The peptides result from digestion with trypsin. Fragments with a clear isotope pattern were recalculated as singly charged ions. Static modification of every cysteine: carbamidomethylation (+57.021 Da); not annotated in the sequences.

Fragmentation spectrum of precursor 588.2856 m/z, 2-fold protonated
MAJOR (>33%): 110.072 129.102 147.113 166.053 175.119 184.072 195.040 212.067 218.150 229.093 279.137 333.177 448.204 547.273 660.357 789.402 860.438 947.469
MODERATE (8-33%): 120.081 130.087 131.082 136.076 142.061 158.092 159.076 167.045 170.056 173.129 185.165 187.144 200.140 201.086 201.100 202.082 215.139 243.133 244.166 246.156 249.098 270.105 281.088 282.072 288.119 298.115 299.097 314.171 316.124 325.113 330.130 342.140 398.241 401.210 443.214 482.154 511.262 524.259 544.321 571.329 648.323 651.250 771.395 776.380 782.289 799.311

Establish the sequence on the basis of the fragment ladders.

The precursor has m/z 588.2856 and charge 2+, which gives a neutral mass of 1174.557 Da.

The y series is read from the C-terminus and starts from water plus a proton (19.018):
y1 147.113: +128.095 = K
y2 218.150: +71.037 = A
y3 333.177: +115.027 = D
y4 448.204: +115.027 = D
y5 547.273: +99.069 = V
y6 660.357: +113.084 = L/I
y7 789.402: +129.045 = E
y8 860.438: +71.036 = A
y9 947.469: +87.031 = S
What remains between the final y ion and the whole peptide (MH+)? 228.09 = a gap, perhaps D + L/I, or E + V, or M + P, or N + N

In the b series, reading runs from the N-terminus and begins at a proton (1.007):
b2 229.093: +228.086 = a gap, perhaps M + P, or N + N
b3 316.124: +87.031 = S

These steps get as far as [228.086 Da]SAELVDDAK, leaving the gaps open. Each L may be isoleucine.

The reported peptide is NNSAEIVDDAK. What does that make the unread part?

228.086 = NN (calculated 228.086)
Its calculated mass is 1174.547 Da, and the precursor gives 1174.557.

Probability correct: 90%
Fragment ions: 129.10 is y1-H2O, 130.09 is y1-NH3, 131.08 is internal-SA-CO, 147.11 is y1, 159.08 is internal-SA, 184.07 is internal-NS-H2O, 200.14 is y2-H2O, 201.09 is internal-AE, 201.10 is a2, 202.08 is internal-NS, 212.07 is b2-NH3, 215.14 is internal-EI-CO, 218.15 is y2, 229.09 is b2, 243.13 is internal-EI, 288.12 is internal-SAE, 298.12 is b3-H2O, 299.10 is b3-NH3, 314.17 is internal-AEI, 316.12 is b3, 330.13 is internal-VDD, 333.18 is y3, 443.21 is internal-IVDD, 448.20 is y4, 547.27 is y5, 660.36 is y6, 771.40 is y7-H2O, 789.40 is y7, 860.44 is y8, 947.47 is y9